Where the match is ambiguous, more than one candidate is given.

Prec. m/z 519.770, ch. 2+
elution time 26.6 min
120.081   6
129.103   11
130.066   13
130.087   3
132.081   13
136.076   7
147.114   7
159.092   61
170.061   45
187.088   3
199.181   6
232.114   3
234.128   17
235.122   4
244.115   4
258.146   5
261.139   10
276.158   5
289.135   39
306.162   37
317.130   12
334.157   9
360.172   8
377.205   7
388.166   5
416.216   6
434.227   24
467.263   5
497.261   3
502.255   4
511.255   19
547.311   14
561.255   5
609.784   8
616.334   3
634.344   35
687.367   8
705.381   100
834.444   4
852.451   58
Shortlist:
1) WFASIGTEK, 99%
Formula: C49H71N11O14
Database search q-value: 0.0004
Termini: one end was not made by the enzyme
What each peak is:
120.081,imm(F)
129.103,y1-H2O
130.087,y1-NH3
147.114,y1
159.092,imm(W)
258.146,y2-H2O
276.158,y2
306.162,a2
334.157,b2
377.205,y3
416.216,y4-H2O
434.227,y4
511.255,precursor-NH3^2+
547.311,y5
616.334,y6-H2O
634.344,y6
687.367,y7-H2O
705.381,y7
834.444,y8-H2O
852.451,y8

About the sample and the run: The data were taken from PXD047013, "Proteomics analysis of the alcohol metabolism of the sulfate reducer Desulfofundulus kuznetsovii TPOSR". The sample originates from Desulfofundulus sp. TPOSR. The sample was digested using trypsin. Which instrument and fragmentation? Orbitrap Exploris 480 and HCD.